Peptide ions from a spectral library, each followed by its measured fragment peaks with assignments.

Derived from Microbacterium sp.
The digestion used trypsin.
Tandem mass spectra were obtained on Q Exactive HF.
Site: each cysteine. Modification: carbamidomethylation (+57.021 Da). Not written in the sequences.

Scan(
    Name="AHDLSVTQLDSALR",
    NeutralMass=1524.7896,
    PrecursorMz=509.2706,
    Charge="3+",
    peakList=[(110.072, 16, "imm H"), (119.082, 5), (120.081, 11), (129.066, 9), (129.103, 4), (136.076, 15), (157.097, 16), (158.092, 6, "y1-NH3"), (166.061, 4), (171.149, 69), (175.119, 53, "y1"), (185.091, 20), (185.165, 5), (192.076, 5), (197.128, 14), (199.144, 18), (201.124, 10, "internal LS"), (209.103, 37, "b2"), (212.103, 16, "internal TQ-H2O"), (213.160, 3), (214.155, 4), (215.139, 22), (225.123, 8), (230.114, 19, "internal TQ"), (234.144, 5), (243.134, 14), (246.153, 3), (253.095, 4, "internal HD"), (256.093, 4, "internal DSA-H2O"), (271.177, 11, "y2-NH3"), (274.101, 3, "internal DSA"), (288.203, 5, "y2"), (298.139, 3), (324.129, 29, "b3"), (330.144, 3), (347.229, 3), (348.156, 4), (359.241, 29, "y3"), (394.173, 3), (410.238, 9), (437.211, 18, "b4"), (446.272, 63, "y4"), (472.324, 13), (492.224, 6), (506.237, 25, "b5-H2O"), (524.246, 25, "b5"), (543.289, 3, "y5-H2O"), (561.299, 100, "y5"), (563.304, 17), (605.304, 29, "b6-H2O"), (623.316, 20, "b6"), (635.390, 31), (662.372, 24), (674.383, 62, "y6"), (706.350, 18, "b7-H2O"), (722.420, 46), (775.458, 9), (785.415, 13, "y7-NH3"), (799.567, 3), (802.437, 18, "y7"), (819.471, 85), (834.399, 4, "b8-H2O"), (852.412, 5, "b8"), (903.505, 3)]
)
Posterior probability: 0.99

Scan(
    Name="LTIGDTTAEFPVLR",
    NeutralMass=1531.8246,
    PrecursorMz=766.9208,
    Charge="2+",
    peakList=[(110.071, 2), (120.081, 4, "imm F"), (125.108, 2), (129.103, 2), (136.076, 5), (142.123, 15), (143.118, 5, "internal IG-CO"), (145.097, 2, "internal TA-CO"), (152.108, 5), (169.097, 5), (169.134, 12), (171.113, 6, "internal IG"), (173.093, 4, "internal TA"), (175.119, 28, "y1"), (185.093, 5), (185.129, 2), (187.144, 67, "a2"), (197.128, 29, "b2-H2O"), (199.181, 14), (212.104, 5), (213.087, 2), (215.139, 53, "b2"), (227.176, 5), (230.113, 2), (242.149, 2), (254.151, 2, "internal TIG-H2O"), (256.128, 4), (268.165, 5), (271.177, 2, "y2-NH3"), (272.161, 8, "internal TIG"), (274.103, 5, "internal GDT"), (282.218, 2), (286.139, 12, "internal IGD"), (288.204, 8, "y2"), (300.118, 2), (310.213, 14, "b3-H2O"), (357.139, 4), (369.177, 5), (387.186, 12, "internal TIGD"), (387.273, 2, "y3"), (397.214, 2), (452.211, 2), (467.298, 7, "y4-NH3"), (470.226, 6), (484.324, 37, "y4"), (500.273, 2, "b5"), (631.393, 43, "y5"), (642.313, 2), (760.436, 33, "y6"), (761.420, 2), (831.471, 54, "y7"), (886.458, 2), (921.454, 6), (932.521, 48, "y8"), (972.493, 2), (1015.554, 2, "y9-H2O"), (1020.536, 2), (1033.567, 46, "y9"), (1148.596, 26, "y10"), (1187.615, 9, "y11-H2O"), (1205.616, 100, "y11"), (1300.690, 3, "y12-H2O"), (1318.696, 34, "y12"), (1419.749, 3, "y13")]
)
Posterior probability: 0.99

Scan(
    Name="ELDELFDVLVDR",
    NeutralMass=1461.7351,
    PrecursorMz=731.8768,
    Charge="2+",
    peakList=[(102.055, 22, "a1"), (120.082, 37, "imm F"), (129.102, 19), (136.076, 50), (175.119, 65, "y1"), (197.129, 28), (215.139, 83, "a2"), (225.124, 33, "b2-H2O"), (245.077, 89, "internal DE"), (290.147, 22, "y2"), (340.152, 70, "b3-H2O"), (389.217, 22, "y3"), (601.369, 32, "y5"), (716.399, 28, "y6"), (863.465, 100, "y7"), (1220.627, 75, "y10")]
)
Posterior probability: 0.99

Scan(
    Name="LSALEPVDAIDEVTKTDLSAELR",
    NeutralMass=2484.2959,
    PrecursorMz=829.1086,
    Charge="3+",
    peakList=[(173.129, 17, "a2"), (175.119, 14, "y1"), (183.113, 56, "b2-H2O"), (185.129, 22, "internal AL"), (187.071, 3, "internal DA"), (197.129, 15, "internal PV"), (201.124, 23, "b2"), (209.128, 9, "y3++"), (215.139, 9, "internal LE-CO"), (227.140, 7), (230.150, 4, "internal TK"), (243.134, 31, "internal LE"), (254.150, 100, "b3-H2O"), (272.161, 72, "b3"), (288.204, 31, "y2"), (294.145, 3), (312.155, 36, "internal PVD"), (314.172, 11, "internal ALE"), (338.170, 9), (355.198, 7), (356.221, 3), (357.250, 28, "a4"), (365.182, 4), (373.208, 4), (383.192, 66, "internal PVDA"), (385.244, 11, "b4"), (401.203, 33, "internal SALE"), (423.187, 12), (468.283, 9), (469.269, 8), (486.293, 11, "a5"), (494.228, 8), (496.278, 15, "b5-H2O"), (514.289, 9, "b5"), (575.313, 10, "y5"), (611.298, 15), (688.399, 23, "y6"), (712.346, 3), (740.348, 12), (803.424, 12, "y7"), (831.434, 3), (839.413, 4), (904.472, 30, "y8"), (925.561, 4), (927.571, 4), (986.515, 12, "y18++"), (987.016, 44), (1032.575, 18, "y9"), (1042.529, 8, "y19-NH3++"), (1051.037, 4, "y19++"), (1133.617, 41, "y10"), (1232.669, 16, "y11"), (1285.651, 4), (1361.729, 10, "y12"), (1362.727, 17), (1397.702, 3), (1458.741, 3, "y13-H2O"), (1476.756, 33, "y13"), (1477.758, 37, "y13 13C"), (1589.826, 11, "y14"), (1590.870, 12), (1660.871, 3, "y15"), (1661.872, 7), (1685.848, 3)]
)
Posterior probability: 0.99

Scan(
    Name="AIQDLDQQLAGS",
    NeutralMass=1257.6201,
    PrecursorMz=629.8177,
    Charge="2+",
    peakList=[(101.071, 76, "imm Q"), (106.050, 63, "y1"), (120.081, 10), (129.066, 39, "internal AG"), (129.102, 4), (145.061, 79, "y2-H2O"), (157.134, 100, "a2"), (163.071, 66, "y2"), (175.119, 8), (185.129, 64, "b2"), (189.087, 4), (201.123, 9, "internal DL-CO"), (216.098, 65, "y3-H2O"), (226.082, 4), (227.066, 7), (229.119, 10, "internal DL"), (234.109, 16, "y3"), (240.097, 8), (242.150, 19, "internal IQ"), (244.093, 58, "internal QD"), (257.125, 15, "internal QQ"), (261.120, 4), (296.162, 4, "b3-NH3"), (300.156, 10), (313.187, 31, "b3"), (347.192, 4, "y4"), (353.184, 10), (355.125, 11), (357.177, 22, "internal IQD"), (372.152, 28, "internal DQQ"), (400.230, 4), (411.188, 5, "b4-NH3"), (413.242, 4), (424.219, 8), (428.215, 44, "b4"), (440.213, 5), (454.192, 5), (455.178, 5), (457.244, 4, "y5-H2O"), (472.203, 18, "internal QDLD"), (485.234, 14, "internal LDQQ"), (489.232, 4), (496.279, 5), (513.303, 14, "a5"), (539.252, 9), (541.297, 23, "b5"), (556.273, 10), (585.298, 4, "y6-H2O"), (600.268, 14), (656.323, 23, "b6"), (711.295, 11), (713.357, 4), (728.324, 12), (730.393, 4), (766.375, 8, "b7-H2O"), (784.385, 20, "b7"), (801.417, 9), (824.378, 8), (841.400, 6), (894.442, 12, "b8-H2O"), (895.414, 10, "b8-NH3"), (912.444, 50, "b8"), (982.541, 4), (1025.523, 8, "b9")]
)
Posterior probability: 0.99